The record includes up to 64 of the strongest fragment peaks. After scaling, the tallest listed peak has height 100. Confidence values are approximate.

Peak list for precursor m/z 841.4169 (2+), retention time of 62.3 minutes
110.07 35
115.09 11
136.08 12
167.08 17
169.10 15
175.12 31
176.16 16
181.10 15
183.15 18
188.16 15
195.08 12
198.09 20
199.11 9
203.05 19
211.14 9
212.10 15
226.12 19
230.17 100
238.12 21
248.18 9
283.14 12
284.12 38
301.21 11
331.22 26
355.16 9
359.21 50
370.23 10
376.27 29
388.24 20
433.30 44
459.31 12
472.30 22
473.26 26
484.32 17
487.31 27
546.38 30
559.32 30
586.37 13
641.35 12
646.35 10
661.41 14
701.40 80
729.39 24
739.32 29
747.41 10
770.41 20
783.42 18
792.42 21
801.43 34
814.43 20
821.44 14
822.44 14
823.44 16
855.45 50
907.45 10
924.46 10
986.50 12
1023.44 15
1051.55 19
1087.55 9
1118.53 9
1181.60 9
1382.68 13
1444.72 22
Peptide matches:
  [+229.1629]-ELSTS[+79.9663]PC[+57.0215]NPIVR, probability 85%
  [+229.1629]-ELST[+79.9663]SPC[+57.0215]NPIVR, probability 5%
Too few site-determining ions to place the modification firmly.
Elemental formula: C65[13C]4H118N18[15N]O25PS; Calculated mass: 1680.8109 Da; Precursor mass error: +5.0 ppm; Bonds covered: 5 of 11; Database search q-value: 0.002; Species: Homo sapiens; Order taken from the database: S3-S5, P6-N8, P9-V11
Peak annotations (best match):
| m/z | ion |
|---|---|
| 175.12 | y1 |
| 230.17 | intact tag |
| 331.22 | a1 |
| 359.21 | b1 |
| 472.30 | b2 |
| 484.32 | y4 |
| 729.39 | b5-H3PO4 |
| 792.42 | prec-H3PO4++ |
| 855.45 | y7 |
| 924.46 | y8-H3PO4 |

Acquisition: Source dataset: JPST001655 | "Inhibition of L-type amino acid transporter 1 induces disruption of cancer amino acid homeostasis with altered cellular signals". The sample was sourced from Homo sapiens. The sample: material: biliary tract cancer cells; strain: KKU-055; time: 30 min; extract: Fe(III)-IMAC phosphopeptide enrichment. Peptides were generated by digestion with trypsin. Instrument of acquisition: Q Exactive.